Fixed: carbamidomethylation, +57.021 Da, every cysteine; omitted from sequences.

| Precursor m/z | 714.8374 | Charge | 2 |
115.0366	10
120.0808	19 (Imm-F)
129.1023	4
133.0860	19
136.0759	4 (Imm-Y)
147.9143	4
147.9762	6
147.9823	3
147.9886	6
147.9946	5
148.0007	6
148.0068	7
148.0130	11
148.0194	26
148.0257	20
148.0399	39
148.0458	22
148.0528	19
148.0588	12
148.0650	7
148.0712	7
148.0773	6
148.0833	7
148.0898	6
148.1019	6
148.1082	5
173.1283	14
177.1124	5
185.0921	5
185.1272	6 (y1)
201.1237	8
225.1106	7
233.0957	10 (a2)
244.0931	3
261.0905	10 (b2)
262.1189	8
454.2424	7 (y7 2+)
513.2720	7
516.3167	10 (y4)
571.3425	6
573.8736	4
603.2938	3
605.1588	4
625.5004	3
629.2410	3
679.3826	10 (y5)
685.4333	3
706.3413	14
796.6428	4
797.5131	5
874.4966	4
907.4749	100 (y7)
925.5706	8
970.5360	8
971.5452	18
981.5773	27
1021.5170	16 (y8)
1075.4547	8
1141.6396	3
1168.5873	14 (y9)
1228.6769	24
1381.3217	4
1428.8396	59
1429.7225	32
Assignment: EMFNPMYALFR[+10.0083]
Confidence in the match: 0.99
Mods: a heavy SILAC label on R11
Elemental formula: C60[13C]6H95N11[15N]4O16S2
Calculated mass: 1427.6605 Da
Matched intensity: 27%
Bond coverage: 6 of 10
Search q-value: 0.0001
Source protein: E3 ubiquitin-protein ligase HUWE1 (HUWE1, Q7Z6Z7)
Residues: 4072-4082
Protein's organism: Homo sapiens

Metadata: Source organism: Homo sapiens. Conditions of this sample: strain: Jurkat T cells with heavy-labelled Raji B cells; material: PD-1-OST affinity-purified complexes from cell lysate; extract: Strep-Tactin affinity purification. Protein cleavage by trypsin. Recorded on Orbitrap Fusion Lumos. Multiply charged fragments may be listed at their singly charged m/z, since the data were charge-deconvoluted.